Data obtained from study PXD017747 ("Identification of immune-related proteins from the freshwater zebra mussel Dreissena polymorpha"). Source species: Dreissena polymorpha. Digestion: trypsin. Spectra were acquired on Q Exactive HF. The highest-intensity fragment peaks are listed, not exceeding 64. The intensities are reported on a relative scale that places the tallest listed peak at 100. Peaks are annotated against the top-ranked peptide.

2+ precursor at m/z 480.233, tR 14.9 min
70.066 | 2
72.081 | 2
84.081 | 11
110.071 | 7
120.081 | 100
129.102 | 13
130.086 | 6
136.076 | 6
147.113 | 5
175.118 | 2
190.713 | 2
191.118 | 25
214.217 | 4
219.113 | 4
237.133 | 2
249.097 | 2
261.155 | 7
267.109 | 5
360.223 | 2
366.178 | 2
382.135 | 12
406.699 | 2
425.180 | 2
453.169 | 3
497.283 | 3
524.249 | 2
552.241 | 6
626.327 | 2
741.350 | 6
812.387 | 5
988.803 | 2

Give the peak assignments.
147.113: y1+ +K, 261.155: y2+ +N, 360.223: y3+ +V, 497.283: y4+ +H, 626.327: y5+ +E, 741.350: y6+ +D, 812.387: y7+ +A, 406.699: y7++, 219.113: b2+ +FA, 129.102: y1-H2O+, 130.086: y1-NH3+, 191.118: a2+, 237.133: HV internal, 249.097: EH-H2O internal, 267.109: EH internal, 366.178: EHV internal, 382.135: DEH internal, 453.169: ADEH internal, 72.081: immonium V, 84.081: immonium K-NH3, 110.071: immonium H, 120.081: immonium F

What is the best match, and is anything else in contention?
* FADEHVNK 0.99

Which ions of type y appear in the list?
y1, y2, y3, y4, y5, y6 and y7.

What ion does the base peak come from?
m/z 120.081: immonium F, the immonium ion of phenylalanine.

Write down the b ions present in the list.
b2.